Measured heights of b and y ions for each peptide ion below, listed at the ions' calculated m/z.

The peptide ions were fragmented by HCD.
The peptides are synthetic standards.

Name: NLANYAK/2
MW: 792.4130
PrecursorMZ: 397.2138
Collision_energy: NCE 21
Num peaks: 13
147.113 4 y(1)
218.150 4 y(2)
228.134 20 b(2)
283.650 1 y(5)^2
299.171 3 b(3)
340.192 6 y(6)^2
381.213 3 y(3)
413.214 1 b(4)
495.256 13 y(4)
566.293 100 y(5)
576.278 1 b(5)
647.315 1 b(6)
679.377 7 y(6)

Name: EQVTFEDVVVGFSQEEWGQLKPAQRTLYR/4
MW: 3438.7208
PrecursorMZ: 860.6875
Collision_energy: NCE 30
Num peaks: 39
175.119 5 y(1)
258.108 51 b(2)
357.177 11 b(3)
458.225 5 b(4)
502.785 18 y(8)^2
539.639 3 y(13)^3
566.833 6 y(9)^2
582.653 2 y(14)^3
623.375 4 y(10)^2
668.353 2 y(16)^3
687.404 4 y(11)^2
697.364 10 y(17)^3
715.915 15 y(12)^2
734.336 2 b(6)
746.387 11 y(18)^3
765.394 34 y(19)^3
798.417 29 y(20)^3
808.955 18 y(13)^2
831.440 19 y(21)^3
849.362 7 b(7)
864.462 6 y(22)^3
873.476 18 y(14)^2
902.805 7 y(23)^3
937.997 19 y(15)^2
945.819 8 y(24)^3
948.431 12 b(8)
994.842 7 y(25)^3
1002.026 16 y(16)^2
1028.524 11 y(26)^3
1045.542 38 y(17)^2
1047.499 6 b(9)
1061.547 5 y(27)^3
1119.077 21 y(18)^2
1147.587 100 y(19)^2
1197.122 67 y(20)^2
1246.656 32 y(21)^2
1296.190 4 y(22)^2
1353.703 7 y(23)^2
1418.225 5 y(24)^2

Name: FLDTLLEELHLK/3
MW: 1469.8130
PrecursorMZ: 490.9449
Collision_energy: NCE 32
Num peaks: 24
147.113 12 y(1)
199.132 1 y(3)^2
255.674 2 y(4)^2
260.197 16 y(2)
261.160 26 b(2)
320.195 1 y(5)^2
376.187 13 b(3)
384.716 2 y(6)^2
397.256 38 y(3)
441.258 12 y(7)^2
477.234 19 b(4)
497.800 10 y(8)^2
510.340 26 y(4)
548.324 5 y(9)^2
590.318 8 b(5)
605.838 11 y(10)^2
639.382 42 y(5)
662.380 4 y(11)^2
703.403 1 b(6)
768.425 100 y(6)
881.509 80 y(7)
994.593 20 y(8)
1095.641 4 y(9)
1210.668 3 y(10)